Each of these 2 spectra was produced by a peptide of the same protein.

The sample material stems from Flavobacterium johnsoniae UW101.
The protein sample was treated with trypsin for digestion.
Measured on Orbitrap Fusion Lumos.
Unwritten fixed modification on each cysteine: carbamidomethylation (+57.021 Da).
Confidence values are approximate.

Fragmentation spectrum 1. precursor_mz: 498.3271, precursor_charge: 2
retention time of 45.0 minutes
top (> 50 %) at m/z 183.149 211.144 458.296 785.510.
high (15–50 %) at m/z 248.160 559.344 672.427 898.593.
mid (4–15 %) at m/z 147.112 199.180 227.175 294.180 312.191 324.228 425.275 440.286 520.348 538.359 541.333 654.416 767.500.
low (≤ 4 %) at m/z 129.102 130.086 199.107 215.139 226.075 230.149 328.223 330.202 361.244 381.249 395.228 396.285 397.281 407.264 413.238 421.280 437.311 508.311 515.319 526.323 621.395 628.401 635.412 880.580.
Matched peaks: a2 (183.15) | y4 (458.30) | b2 (211.14) | y7 (785.51) | y6 (672.43) | y5 (559.34) | y8 (898.59) | y2 (248.16) | b3 (324.23) | LTP internal (312.19) | b5 (538.36) | LTP-H2O internal (294.18) | y1 (147.11) | LI-CO internal (199.18) | y4-H2O (440.29) | LI internal (227.18) | y7-H2O (767.50) | ILTP internal (425.28) | y5-H2O (541.33) | y6-H2O (654.42) | b5-H2O (520.35) | TPLT internal (413.24) | y1-H2O (129.10) | y2-H2O (230.15) | y1-NH3 (130.09) | y3 (361.24) | ILT internal (328.22) | LT internal (215.14) | b4 (437.31) | y8-H2O (880.58) | TP internal (199.11) | b6 (635.41)
Peptide call: PLILTPLTK
Reliability: very high

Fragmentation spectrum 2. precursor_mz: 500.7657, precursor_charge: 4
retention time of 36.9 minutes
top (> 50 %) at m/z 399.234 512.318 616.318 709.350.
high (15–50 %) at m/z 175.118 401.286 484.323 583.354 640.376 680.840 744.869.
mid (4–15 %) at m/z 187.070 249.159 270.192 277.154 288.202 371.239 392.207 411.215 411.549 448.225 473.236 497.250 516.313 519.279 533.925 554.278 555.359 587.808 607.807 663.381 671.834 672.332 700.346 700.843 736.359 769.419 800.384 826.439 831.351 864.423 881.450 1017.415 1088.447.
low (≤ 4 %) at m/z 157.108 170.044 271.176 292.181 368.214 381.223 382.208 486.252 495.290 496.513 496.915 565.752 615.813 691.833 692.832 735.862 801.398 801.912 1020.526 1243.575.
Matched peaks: b3 (399.23) | y11^2+ (709.35) | b4 (512.32) | y9^2+ (616.32) | y12^2+ (744.87) | y3 (401.29) | b6 (640.38) | y1 (175.12) | a4 (484.32) | y10^2+ (680.84) | b5 (583.35) | b2 (270.19) | y6-NH3 (864.42) | y11-NH3^2+ (700.84) | y8^2+ (587.81) | a3 (371.24) | y7^2+ (519.28) | y4 (516.31) | y11^3+ (473.24) | a5 (555.36) | y8^3+ (392.21) | b7 (769.42) | y6 (881.45) | y9^3+ M+1 (411.55) | y2 (288.20) | b13^3+ (533.93) | y10-NH3^2+ (672.33) | y11-H2O^2+ (700.35) | b8 (826.44) | y10-H2O^2+ (671.83) | GE internal (187.07) | y9-NH3^2+ (607.81) | y12-NH3^2+ (736.36) | y9^3+ (411.22) | b13^2+ (800.38) | y12^3+ M+1 (497.25) | y5 (663.38) | y12^3+ (496.92) | y7-NH3 (1020.53) | prec-NH3^4+ (496.51) | b5^2+ (292.18) | b3-NH3 (382.21) | b4-NH3 (495.29) | y2-NH3 (271.18) | y12-H2O^2+ (735.86) | b3-H2O (381.22) | y1-H2O (157.11)
Peptide call: RLELAGEGHRW[Dioxidation]FDLIR
Reliability: high

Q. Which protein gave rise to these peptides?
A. RagB/SusD domain protein (Fjoh_1561, A5FJL9).

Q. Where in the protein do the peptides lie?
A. PLILTPLTK (165-173), RLELAGEGHRWFDLIR (457-472).

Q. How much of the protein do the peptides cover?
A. Residue count: 25 covered of 511 total (5%).